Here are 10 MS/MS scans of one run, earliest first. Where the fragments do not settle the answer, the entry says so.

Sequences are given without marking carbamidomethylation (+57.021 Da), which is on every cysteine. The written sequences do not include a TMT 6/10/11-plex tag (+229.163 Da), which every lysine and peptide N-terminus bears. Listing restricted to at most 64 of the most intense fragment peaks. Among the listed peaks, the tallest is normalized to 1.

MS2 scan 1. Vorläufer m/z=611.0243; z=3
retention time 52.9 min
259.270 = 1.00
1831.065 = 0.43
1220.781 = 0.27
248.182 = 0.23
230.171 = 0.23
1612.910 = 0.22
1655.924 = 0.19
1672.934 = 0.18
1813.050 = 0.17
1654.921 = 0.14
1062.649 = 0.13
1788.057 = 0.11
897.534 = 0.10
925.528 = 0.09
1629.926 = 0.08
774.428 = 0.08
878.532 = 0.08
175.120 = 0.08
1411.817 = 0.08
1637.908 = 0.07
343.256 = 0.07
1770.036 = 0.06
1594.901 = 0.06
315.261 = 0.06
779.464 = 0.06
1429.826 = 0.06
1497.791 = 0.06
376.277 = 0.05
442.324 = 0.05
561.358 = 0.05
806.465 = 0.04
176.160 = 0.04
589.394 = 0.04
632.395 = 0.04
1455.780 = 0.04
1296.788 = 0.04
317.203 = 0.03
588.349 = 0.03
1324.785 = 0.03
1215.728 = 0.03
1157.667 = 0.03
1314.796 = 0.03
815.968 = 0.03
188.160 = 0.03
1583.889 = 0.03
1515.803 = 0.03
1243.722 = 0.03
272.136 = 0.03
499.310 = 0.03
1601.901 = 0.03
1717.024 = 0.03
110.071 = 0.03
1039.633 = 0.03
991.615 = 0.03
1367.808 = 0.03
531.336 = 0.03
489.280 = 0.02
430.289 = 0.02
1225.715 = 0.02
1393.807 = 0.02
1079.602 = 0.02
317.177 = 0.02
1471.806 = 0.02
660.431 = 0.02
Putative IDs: unassigned

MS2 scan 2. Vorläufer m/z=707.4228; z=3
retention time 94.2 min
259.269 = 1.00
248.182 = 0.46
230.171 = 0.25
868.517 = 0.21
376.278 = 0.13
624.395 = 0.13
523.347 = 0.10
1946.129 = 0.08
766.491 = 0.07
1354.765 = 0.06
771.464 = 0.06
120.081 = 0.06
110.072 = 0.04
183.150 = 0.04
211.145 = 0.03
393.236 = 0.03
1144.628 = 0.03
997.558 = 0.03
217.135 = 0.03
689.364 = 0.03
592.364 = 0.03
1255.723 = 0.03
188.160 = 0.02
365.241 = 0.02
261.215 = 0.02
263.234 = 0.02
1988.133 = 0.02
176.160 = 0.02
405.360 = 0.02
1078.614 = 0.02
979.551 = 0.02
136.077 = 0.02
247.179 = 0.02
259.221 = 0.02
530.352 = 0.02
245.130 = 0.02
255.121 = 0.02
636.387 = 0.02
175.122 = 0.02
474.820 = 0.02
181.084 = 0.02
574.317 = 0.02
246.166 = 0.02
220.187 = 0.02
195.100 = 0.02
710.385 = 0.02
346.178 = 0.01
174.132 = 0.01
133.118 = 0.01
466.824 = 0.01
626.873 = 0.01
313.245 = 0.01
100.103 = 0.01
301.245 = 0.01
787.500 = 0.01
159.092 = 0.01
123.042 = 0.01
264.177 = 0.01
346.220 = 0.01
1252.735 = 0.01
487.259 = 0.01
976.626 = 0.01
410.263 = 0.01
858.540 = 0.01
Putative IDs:
1. YKP[Oxidation]LFEPFTFK (prob. 0.25)
Peaks accounted for: y1 = 376.278, y2 = 523.347, y3 = 624.395, y4 = 771.464, y5 = 868.517, y6 = 997.558, y7 = 1144.628, b1 = 393.236, b4 = 976.626, b6 = 1252.735, b6^2 = 626.873, y6-H2O = 979.551, a1 = 365.241, int(PFT) = 346.178, int(LFEP) = 487.259, imm. F = 120.081, imm. Y = 136.077, whole tag = 230.171

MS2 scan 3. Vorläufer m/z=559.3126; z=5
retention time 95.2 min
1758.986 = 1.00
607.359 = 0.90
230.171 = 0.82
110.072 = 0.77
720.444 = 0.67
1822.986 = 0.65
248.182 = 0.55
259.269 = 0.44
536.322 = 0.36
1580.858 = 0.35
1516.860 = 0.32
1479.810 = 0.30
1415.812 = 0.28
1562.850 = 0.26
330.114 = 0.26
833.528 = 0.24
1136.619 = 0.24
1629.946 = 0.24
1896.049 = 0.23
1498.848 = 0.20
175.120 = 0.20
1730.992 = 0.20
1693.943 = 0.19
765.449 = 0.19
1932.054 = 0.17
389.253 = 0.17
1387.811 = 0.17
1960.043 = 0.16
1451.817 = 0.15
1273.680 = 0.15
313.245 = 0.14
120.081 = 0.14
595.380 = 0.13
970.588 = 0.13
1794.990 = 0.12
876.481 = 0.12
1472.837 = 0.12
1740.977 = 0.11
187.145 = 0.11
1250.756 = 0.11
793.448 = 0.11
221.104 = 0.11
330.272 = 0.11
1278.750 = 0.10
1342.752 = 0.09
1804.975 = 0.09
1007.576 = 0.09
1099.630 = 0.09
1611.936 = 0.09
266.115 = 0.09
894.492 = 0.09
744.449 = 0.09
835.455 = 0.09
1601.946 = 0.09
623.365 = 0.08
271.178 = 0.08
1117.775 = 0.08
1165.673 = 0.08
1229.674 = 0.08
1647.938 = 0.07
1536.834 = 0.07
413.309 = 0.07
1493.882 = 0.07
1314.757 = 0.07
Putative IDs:
1. Q[Ammonia-loss]AM[Oxidation]KPDTIHTLEHLLAFTIR (prob. 0.65)
Peaks accounted for: y1 = 175.120, y3 = 389.253, y4 = 536.322, y5 = 607.359, y6 = 720.444, y7 = 833.528, y8 = 970.588, y9 = 1099.630, b7 = 1229.674, b8 = 1342.752, b9 = 1479.810, b10 = 1580.858, b11 = 1693.943, b12 = 1822.986, b13 = 1960.043, y2-NH3 = 271.178, y14-NH3 = 1647.938, b7-CH4SO = 1165.673, b8-CH4SO = 1278.750, b9-CH4SO = 1415.812, b10-CH4SO = 1516.860, b10-H2O = 1562.850, b11-CH4SO = 1629.946, b12-CH4SO = 1758.986, b12-H2O = 1804.975, b13-CH4SO = 1896.049, a8 = 1314.757, a9 = 1451.817, a12 = 1794.990, a13 = 1932.054, imm. H = 110.072, imm. F = 120.081, whole tag = 230.171

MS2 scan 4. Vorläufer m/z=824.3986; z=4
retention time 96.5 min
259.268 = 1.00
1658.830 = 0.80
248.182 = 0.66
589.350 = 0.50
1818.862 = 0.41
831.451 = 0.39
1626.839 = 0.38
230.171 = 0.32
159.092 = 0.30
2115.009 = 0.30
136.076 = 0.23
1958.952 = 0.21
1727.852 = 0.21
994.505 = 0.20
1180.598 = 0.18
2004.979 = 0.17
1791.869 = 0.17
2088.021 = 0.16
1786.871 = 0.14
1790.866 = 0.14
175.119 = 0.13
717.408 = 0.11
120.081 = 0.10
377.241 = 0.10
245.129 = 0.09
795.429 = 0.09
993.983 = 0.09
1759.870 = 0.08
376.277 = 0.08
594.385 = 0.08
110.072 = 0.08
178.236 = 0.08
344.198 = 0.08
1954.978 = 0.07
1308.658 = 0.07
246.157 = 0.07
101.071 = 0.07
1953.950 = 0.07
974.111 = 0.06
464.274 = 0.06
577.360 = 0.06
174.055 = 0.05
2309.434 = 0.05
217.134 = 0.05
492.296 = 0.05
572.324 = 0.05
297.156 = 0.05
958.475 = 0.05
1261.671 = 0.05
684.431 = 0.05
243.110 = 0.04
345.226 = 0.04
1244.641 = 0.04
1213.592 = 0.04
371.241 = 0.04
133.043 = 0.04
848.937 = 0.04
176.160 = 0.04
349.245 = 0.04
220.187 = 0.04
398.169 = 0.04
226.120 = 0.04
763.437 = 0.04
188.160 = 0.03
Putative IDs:
1. FSLW[Dioxidation]YFRPQGDCPAQWYNQPFVAR (prob. 0.90)
PTMs: dioxidation on W4
Peaks accounted for: y1 = 175.119, y2 = 246.157, y3 = 345.226, y4 = 492.296, y5 = 589.350, y6 = 717.408, y7 = 831.451, y9 = 1180.598, y10 = 1308.658, b1 = 377.241, b2 = 464.274, b3 = 577.360, b4 = 795.429, b7 = 1261.671, b11 = 1658.830, b12 = 1818.862, b14^2 = 993.983, b15 = 2115.009, y5-NH3 = 572.324, b7-NH3 = 1244.641, a1 = 349.245, a12 = 1790.866, int(PF-CO) = 217.134, int(PQ) = 226.120, int(NQ) = 243.110, int(PF) = 245.129, int(PAQ) = 297.156, int(PFV) = 344.198, int(PQGD) = 398.169, imm. Q = 101.071, imm. F = 120.081, imm. C(cam) = 133.043, imm. Y = 136.076, imm. W = 159.092, whole tag = 230.171, a12 isotope = 1791.869

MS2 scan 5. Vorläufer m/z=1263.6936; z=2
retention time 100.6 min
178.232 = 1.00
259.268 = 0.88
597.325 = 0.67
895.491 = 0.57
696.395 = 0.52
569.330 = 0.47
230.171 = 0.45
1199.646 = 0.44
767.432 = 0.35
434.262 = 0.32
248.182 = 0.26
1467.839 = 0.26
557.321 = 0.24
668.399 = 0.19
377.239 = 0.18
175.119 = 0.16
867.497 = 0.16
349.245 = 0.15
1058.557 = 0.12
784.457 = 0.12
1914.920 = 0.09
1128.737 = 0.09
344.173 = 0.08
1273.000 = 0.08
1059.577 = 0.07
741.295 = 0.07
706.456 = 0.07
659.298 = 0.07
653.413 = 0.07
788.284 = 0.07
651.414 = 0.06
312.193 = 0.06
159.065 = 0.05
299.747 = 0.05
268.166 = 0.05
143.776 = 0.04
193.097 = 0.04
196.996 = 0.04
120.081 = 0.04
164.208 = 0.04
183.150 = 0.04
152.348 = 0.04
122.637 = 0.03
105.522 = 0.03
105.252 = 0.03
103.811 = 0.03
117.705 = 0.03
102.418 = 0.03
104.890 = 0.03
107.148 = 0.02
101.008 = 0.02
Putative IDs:
1. FGYVAQYPLTSTQVLAPVWR selected as M+1 (prob. 0.90)
PTMs: only the fixed ones
Peaks accounted for: y1 = 175.119, y4 = 557.321, y13 = 1467.839, b1 = 377.239, b2 = 434.262, b3 = 597.325, b4 = 696.395, b5 = 767.432, b6 = 895.491, b7 = 1058.557, y2-NH3 = 344.173, a1 = 349.245, a3 = 569.330, a4 = 668.399, a6 = 867.497, int(APV) = 268.166, int(PLT) = 312.193, imm. F = 120.081, whole tag = 230.171

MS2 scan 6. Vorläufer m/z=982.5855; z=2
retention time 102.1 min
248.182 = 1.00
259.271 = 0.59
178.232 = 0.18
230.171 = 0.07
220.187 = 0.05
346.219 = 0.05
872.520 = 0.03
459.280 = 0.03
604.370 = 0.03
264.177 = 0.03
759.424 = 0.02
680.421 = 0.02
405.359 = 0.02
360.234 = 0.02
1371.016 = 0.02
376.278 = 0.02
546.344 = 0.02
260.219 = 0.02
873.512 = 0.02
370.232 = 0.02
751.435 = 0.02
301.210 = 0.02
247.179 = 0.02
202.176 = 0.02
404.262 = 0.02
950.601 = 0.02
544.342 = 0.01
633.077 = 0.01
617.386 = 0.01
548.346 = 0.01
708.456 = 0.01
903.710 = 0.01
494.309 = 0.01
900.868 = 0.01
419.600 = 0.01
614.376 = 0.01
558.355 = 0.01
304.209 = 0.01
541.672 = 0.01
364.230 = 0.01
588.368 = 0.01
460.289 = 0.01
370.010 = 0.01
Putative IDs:
1. ASAVSNILIAAIM[Oxidation]SK selected as M+1 (prob. 0.45)
Peaks accounted for: y1 = 376.278, y8^2 = 546.344, b1 = 301.210, b3 = 459.280, b4 = 558.355, b6 = 759.424, b7 = 872.520, b2-H2O = 370.232, whole tag = 230.171

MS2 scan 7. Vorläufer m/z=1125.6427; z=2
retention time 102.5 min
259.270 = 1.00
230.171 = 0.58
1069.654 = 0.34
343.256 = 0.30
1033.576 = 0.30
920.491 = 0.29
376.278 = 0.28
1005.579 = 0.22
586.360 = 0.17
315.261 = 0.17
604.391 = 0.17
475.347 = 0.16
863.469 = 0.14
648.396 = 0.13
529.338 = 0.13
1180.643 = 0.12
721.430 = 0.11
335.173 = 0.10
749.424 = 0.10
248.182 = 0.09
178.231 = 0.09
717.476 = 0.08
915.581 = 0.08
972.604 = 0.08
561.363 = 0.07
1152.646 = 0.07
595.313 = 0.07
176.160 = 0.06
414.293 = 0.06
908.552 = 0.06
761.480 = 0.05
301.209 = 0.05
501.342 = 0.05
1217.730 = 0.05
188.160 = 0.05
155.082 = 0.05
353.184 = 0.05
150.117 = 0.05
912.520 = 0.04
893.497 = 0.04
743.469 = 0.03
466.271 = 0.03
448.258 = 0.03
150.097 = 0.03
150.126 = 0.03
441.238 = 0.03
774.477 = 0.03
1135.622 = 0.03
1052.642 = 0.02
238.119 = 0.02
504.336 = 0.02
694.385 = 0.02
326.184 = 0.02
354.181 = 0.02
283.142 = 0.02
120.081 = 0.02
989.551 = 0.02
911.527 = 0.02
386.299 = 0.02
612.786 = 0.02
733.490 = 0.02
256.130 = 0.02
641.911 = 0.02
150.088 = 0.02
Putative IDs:
1. LWGYNGLFPGPTIEVK selected as M+1 (prob. 0.99)
PTMs: only the fixed ones
Peaks accounted for: y1 = 376.278, y2 = 475.347, y3 = 604.391, y4 = 717.476, y6 = 915.581, y7 = 972.604, y8 = 1069.654, b1 = 343.256, b2 = 529.338, b3 = 586.360, b4 = 749.424, b5 = 863.469, b6 = 920.491, b7 = 1033.576, b8 = 1180.643, a1 = 315.261, a2 = 501.342, a4 = 721.430, a7 = 1005.579, a8 = 1152.646, int(PG) = 155.082, int(GPT-H2O) = 238.119, int(GPT) = 256.130, int(PGPT) = 353.184, int(PTIE) = 441.238, int(PGPTI) = 466.271, int(PGPTIE) = 595.313, imm. F = 120.081, whole tag = 230.171

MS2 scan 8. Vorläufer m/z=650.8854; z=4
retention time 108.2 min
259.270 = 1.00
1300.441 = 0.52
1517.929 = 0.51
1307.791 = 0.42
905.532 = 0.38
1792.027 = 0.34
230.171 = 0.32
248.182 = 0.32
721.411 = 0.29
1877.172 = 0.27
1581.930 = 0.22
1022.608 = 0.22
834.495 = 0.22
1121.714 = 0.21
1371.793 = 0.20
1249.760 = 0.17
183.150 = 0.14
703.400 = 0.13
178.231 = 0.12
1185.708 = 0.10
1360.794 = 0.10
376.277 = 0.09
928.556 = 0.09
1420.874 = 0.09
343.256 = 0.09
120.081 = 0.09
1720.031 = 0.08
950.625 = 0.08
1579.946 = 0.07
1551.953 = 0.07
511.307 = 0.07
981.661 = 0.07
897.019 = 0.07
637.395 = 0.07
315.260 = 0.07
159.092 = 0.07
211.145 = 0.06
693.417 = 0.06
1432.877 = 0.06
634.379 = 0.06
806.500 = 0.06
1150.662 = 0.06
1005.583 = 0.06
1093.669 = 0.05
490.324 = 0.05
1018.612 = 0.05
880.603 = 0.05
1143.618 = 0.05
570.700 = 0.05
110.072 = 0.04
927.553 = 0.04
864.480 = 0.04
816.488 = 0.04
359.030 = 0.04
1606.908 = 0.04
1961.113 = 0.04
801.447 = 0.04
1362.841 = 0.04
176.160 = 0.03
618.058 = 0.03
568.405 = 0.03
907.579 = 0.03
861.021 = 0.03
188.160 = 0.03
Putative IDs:
1. LSFGSLAIPIWGM[Oxidation]TFKK selected as M+1 (prob. 0.98)
PTMs: oxidation on M13
Peaks accounted for: y1 = 376.277, y3 = 880.603, y4 = 981.661, y6 = 1185.708, y7 = 1371.793, y9 = 1581.930, b1 = 343.256, b4 = 634.379, b5 = 721.411, b6 = 834.495, b7 = 905.532, b8 = 1018.612, y6-CH4SO = 1121.714, y7-CH4SO = 1307.791, y8-CH4SO = 1420.874, y9-CH4SO = 1517.929, b5-H2O = 703.400, b6-H2O = 816.488, a1 = 315.260, a5 = 693.417, a6 = 806.500, imm. F = 120.081, imm. W = 159.092, whole tag = 230.171

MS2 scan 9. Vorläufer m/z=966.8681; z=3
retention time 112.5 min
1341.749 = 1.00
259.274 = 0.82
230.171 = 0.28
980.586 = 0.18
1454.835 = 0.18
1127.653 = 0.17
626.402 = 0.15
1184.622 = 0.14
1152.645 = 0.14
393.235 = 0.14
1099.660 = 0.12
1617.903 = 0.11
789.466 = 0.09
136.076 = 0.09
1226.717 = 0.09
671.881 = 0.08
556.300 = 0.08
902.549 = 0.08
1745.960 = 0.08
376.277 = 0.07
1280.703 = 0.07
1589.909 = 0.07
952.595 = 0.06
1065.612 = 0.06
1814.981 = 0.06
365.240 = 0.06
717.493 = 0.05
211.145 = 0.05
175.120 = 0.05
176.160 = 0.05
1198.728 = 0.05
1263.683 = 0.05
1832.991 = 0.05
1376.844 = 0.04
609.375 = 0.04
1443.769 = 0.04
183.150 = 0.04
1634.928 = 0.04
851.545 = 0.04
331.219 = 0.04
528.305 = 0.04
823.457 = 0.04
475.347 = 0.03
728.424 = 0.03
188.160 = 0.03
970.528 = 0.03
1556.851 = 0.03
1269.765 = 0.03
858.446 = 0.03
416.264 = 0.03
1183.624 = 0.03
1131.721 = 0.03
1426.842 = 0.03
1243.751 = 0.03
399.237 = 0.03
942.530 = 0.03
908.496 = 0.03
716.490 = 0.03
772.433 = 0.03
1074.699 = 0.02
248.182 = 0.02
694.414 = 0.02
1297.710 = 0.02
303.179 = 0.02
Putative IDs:
1. TYKEFVDLYQSYLYPLLGAR selected as M+1 (prob. 0.99)
PTMs: only the fixed ones
Peaks accounted for: y1 = 175.120, y3 = 303.179, y4 = 416.264, y6 = 626.402, y7 = 789.466, y8 = 902.549, y9 = 1065.612, y10 = 1152.645, y11 = 1280.703, y12 = 1443.769, y13 = 1556.851, b1 = 331.219, b3 = 851.545, b4 = 980.586, b5 = 1127.653, b6 = 1226.717, b7 = 1341.749, b8 = 1454.835, b9 = 1617.903, b10 = 1745.960, b11 = 1832.991, y4-NH3 = 399.237, y6-NH3 = 609.375, y7-NH3 = 772.433, y11-NH3 = 1263.683, b11-H2O = 1814.981, a4 = 952.595, a5 = 1099.660, a6 = 1198.728, a8 = 1426.842, a9 = 1589.909, int(PL-CO) = 183.150, int(PL) = 211.145, imm. Y = 136.076, whole tag = 230.171

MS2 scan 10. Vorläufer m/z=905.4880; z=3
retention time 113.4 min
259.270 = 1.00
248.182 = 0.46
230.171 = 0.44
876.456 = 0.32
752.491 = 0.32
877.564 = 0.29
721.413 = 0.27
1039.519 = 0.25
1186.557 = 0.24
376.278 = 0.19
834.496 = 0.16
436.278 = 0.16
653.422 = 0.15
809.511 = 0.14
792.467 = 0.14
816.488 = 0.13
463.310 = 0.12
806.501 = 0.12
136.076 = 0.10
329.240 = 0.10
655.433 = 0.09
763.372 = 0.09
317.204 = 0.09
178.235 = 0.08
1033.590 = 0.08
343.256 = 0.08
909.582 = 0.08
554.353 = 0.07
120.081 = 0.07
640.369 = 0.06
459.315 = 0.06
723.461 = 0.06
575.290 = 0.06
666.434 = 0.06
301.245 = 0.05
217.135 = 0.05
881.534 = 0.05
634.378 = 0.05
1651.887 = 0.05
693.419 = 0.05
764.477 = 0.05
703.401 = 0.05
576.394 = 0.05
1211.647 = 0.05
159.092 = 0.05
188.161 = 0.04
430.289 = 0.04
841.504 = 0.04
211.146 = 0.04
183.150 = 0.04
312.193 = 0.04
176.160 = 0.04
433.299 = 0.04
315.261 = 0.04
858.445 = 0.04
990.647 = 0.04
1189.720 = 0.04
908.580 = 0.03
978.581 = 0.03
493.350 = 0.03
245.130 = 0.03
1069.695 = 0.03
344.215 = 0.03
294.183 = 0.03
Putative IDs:
1. ETDSTLYM[Oxidation]VLLASYSAFLSK selected as M+1 (prob. 0.99)
PTMs: oxidation on M8
Peaks accounted for: y1 = 376.278, y2 = 463.310, y3 = 576.394, y4 = 723.461, y6 = 881.534, b3 = 575.290, b5 = 763.372, b6 = 876.456, b7 = 1039.519, b8 = 1186.557, b6-H2O = 858.445, imm. F = 120.081, imm. Y = 136.076, whole tag = 230.171

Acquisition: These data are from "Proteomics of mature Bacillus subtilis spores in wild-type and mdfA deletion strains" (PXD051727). The sample comes from Bacillus subtilis PY79. The sample was digested using trypsin. The instrument in this experiment was Orbitrap Fusion.